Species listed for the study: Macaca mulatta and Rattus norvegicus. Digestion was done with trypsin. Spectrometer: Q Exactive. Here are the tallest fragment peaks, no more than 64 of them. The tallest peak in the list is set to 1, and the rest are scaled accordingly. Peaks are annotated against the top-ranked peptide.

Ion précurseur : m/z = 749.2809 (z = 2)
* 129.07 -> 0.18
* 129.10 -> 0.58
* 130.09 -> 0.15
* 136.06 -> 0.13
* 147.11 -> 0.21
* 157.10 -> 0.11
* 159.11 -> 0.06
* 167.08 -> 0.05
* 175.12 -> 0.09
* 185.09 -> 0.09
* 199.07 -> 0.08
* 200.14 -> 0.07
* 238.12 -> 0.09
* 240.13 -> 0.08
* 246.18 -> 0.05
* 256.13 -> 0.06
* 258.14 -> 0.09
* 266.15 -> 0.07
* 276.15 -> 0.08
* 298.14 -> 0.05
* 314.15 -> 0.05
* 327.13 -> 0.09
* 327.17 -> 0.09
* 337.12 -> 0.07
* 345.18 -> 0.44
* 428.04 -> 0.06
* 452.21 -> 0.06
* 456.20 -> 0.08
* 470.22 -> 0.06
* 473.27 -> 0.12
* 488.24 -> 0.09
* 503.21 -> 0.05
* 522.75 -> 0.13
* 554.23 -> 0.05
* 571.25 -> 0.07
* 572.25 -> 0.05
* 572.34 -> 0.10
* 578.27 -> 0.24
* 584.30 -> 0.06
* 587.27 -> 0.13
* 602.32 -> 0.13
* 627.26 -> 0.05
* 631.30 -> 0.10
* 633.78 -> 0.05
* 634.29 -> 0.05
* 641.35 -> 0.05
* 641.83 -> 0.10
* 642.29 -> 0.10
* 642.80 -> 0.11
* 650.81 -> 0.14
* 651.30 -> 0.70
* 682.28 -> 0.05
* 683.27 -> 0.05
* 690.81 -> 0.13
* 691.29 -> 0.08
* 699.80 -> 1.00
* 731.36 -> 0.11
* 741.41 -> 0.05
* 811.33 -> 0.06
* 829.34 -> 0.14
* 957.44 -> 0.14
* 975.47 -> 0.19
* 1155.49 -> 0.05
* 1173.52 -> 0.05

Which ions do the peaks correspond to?
ion	m/z
y1 +K	147.11
y2 +E	276.15
y4 +KS[Phospho]	571.25
y6 +EE	829.34
b2 +GA	129.07
y1-H2O	129.10
y1-NH3	130.09
y2-H2O	258.14
y3-H3PO4	345.18
y4-H3PO4	473.27
y4-NH3	554.23
y5-H3PO4	602.32
y5-H2O	682.28
y5-NH3	683.27
y6-H3PO4	731.36
y6-H2O	811.33
y8-H3PO4	975.47
y8-H3PO4^2	488.24
b4-H3PO4	327.13
b9-H3PO4	957.44
internal PFEE	503.21
internal PFEEK	631.30

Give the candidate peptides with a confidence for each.
GAES[Phospho]PFEEKS[Phospho]EK, very high

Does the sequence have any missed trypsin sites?
Yes, 1: after K9.

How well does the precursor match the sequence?
Error in ppm: -0.1 (calculated m/z 749.2809).

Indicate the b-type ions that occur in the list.
b2.